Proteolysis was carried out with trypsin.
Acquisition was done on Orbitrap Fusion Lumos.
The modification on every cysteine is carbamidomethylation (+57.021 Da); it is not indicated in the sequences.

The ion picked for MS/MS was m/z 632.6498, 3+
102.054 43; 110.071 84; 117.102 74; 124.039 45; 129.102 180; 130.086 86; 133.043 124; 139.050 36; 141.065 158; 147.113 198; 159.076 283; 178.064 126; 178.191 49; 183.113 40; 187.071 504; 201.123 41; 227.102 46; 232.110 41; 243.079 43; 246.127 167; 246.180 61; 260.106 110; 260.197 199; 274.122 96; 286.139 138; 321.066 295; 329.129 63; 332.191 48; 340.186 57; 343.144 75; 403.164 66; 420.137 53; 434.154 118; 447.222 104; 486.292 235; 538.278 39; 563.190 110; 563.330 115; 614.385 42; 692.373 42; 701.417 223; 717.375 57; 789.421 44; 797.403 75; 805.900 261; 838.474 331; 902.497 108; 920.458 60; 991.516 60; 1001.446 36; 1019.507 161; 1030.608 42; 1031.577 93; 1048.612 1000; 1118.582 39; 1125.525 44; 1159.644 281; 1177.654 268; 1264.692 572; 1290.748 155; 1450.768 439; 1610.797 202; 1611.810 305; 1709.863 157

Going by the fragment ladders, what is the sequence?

Neutral mass 1894.928 Da (precursor m/z 632.6498, 3+).

y ladder, starting at 19.018 for water plus a proton, read from the C-terminus:
y1 147.113: +128.095 = K
y2 260.197: +113.084 = L/I
y4 486.292: +226.095 = possibly E + P
y5 614.385: +128.093 = K
y6 701.417: +87.032 = S
y7 838.474: +137.057 = H
y9 1048.612: +210.138 = possibly L/I + P
y10 1177.654: +129.042 = E
y11 1290.748: +113.094 = L/I
y12 1450.768: +160.020 = C(+57.02)
y13 1610.797: +160.029 = C(+57.02)
y14 1709.863: +99.066 = V
Last y -> MH+ (whole peptide): 186.07 = possibly W, or A + D, or E + G

b series, N-terminal end first, starting from the mass of a proton (1.007):
b? 187.071: +186.064 = possibly W, or A + D, or E + G
b? 286.139: +99.068 = V

Putting the steps together: <186.064>VCCLE<210.138>HSK<226.095>LK. This is not a full sequence. L is written for L/I.

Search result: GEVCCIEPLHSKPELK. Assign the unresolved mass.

186.064: GE, 186.064 by calculation
210.138: PL, 210.137 by calculation
226.095: PE, 226.095 by calculation
Calculated mass 1894.928 Da; observed 1894.928 Da.

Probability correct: 99%
Ion assignments: {"147.113": "y1", "260.197": "y2", "486.292": "y4", "614.385": "y5", "701.417": "y6", "838.474": "y7", "1048.612": "y9", "1177.654": "y10", "1290.748": "y11", "1450.768": "y12", "1610.797": "y13", "805.900": "y13++", "1709.863": "y14", "187.071": "b2", "286.139": "b3", "129.102": "y1-H2O", "130.086": "y1-NH3", "1030.608": "y9-H2O", "1031.577": "y9-NH3", "1159.644": "y10-H2O", "717.375": "y12-NH3++", "159.076": "a2", "227.102": "internal EP", "232.110": "internal VC-CO", "246.127": "internal CI-CO", "260.106": "internal VC", "274.122": "internal CI", "321.066": "internal CC", "340.186": "internal IEP", "403.164": "internal CIE", "420.137": "internal VCC", "434.154": "internal CCI", "563.190": "internal CCIE", "563.330": "internal PLHSK", "102.054": "imm E", "110.071": "imm H", "133.043": "imm C(cam)", "1611.810": "y13 13C"}